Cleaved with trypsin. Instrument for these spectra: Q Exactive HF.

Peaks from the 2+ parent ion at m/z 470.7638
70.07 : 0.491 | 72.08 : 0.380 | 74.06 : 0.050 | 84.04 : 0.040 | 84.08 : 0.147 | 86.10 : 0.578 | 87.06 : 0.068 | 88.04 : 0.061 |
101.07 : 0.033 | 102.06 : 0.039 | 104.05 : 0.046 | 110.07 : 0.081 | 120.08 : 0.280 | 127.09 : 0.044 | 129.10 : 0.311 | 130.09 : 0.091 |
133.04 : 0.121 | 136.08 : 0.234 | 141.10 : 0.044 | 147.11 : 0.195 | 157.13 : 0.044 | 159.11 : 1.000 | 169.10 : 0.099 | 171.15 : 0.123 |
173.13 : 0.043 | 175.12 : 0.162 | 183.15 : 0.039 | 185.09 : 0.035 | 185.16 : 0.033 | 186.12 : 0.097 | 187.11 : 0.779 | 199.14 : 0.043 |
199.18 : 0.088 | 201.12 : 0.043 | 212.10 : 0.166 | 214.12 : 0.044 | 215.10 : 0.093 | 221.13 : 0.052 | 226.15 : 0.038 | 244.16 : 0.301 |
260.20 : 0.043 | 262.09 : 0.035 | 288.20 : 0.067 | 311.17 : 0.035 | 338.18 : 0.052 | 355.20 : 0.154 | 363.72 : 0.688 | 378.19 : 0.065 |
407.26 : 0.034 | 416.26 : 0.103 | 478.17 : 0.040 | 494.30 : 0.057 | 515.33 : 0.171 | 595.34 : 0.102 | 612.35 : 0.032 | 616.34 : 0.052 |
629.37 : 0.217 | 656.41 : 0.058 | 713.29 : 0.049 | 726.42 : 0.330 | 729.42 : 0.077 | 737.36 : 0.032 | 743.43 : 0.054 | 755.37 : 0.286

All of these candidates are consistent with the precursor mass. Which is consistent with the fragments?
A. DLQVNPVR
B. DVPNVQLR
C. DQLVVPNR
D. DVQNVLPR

B, i.e. DVPNVQLR.

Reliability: 99%
Assignments:
* 175.12 = y1
* 288.20 = y2
* 416.26 = y3
* 515.33 = y4
* 629.37 = y5
* 726.42 = y6
* 363.72 = y6^2+
* 215.10 = b2
* 612.35 = y5-NH3
* 355.20 = y6-NH3^2+
* 88.04 = a1
* 187.11 = a2
* 186.12 = NV-CO internal
* 212.10 = PN internal
* 214.12 = NV internal
* 311.17 = VPN internal
* 70.07 = Imm-P
* 72.08 = Imm-V
* 84.04 = Imm-Q-NH3
* 86.10 = Imm-L/I
* 87.06 = Imm-N
* 101.07 = Imm-Q
Another precursor seems to contribute: SVC[Carbamidomethyl]TSFLK, charge 2, m/z 471.24; its peaks: y1 147.11, y2 260.20, y3 407.26, y4 494.30, y5 595.34, y6 755.37